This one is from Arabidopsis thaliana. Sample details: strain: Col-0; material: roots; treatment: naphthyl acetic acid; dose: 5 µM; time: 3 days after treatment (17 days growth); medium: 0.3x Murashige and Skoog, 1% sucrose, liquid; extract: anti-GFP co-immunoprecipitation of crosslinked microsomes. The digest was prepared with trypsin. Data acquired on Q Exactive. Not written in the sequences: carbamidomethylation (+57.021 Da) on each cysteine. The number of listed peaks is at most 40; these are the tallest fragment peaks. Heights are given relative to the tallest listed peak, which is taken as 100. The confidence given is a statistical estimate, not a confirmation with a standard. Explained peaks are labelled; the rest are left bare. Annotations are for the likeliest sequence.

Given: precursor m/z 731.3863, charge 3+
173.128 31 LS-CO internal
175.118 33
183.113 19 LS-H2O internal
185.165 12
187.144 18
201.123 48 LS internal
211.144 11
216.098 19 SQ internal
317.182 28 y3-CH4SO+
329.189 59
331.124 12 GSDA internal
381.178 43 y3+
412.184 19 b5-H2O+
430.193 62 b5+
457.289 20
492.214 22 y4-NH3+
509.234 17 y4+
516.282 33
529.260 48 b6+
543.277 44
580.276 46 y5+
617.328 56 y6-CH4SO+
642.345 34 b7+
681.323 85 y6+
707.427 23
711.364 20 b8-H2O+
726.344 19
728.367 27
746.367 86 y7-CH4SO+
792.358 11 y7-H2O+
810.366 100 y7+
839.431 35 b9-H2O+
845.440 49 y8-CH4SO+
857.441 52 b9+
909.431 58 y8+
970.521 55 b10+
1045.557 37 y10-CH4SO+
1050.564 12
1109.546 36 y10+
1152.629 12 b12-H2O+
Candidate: VGSDAVLSQIISLVETAQM(+15.99)SK 99%
Calculated monoisotopic mass: 2191.1406 Da
Precursor error: -1.6 ppm
Intensity explained: 79%
Bond coverage: 12 of 20
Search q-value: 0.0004
Observed mass: 2191.137 Da